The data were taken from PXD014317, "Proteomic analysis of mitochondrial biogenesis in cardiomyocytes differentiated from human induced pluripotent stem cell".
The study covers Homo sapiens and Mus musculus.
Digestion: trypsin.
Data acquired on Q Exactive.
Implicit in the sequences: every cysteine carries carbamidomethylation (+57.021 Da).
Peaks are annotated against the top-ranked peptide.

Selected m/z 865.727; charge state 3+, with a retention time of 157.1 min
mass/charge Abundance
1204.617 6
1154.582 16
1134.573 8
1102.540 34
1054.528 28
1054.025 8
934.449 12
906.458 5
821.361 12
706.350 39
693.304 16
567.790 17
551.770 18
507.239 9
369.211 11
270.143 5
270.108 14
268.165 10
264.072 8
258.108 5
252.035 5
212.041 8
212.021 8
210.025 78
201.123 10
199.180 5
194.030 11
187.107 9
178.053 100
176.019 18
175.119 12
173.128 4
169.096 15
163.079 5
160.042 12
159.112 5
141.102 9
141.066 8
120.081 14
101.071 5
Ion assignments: 101.071 (immonium Q); 120.081 (immonium F); 141.066 (b2-H2O); 258.108 (int. ADA); 270.108 (b3-H2O); 507.239 (y5); 551.770 (y11++); 693.304 (y7); 821.361 (y8); 934.449 (y9); 1102.540 (y11)
Rank 1: GTEFAESADAALQSDPALQDAGDTSK, 60% or another sequence or form, 40%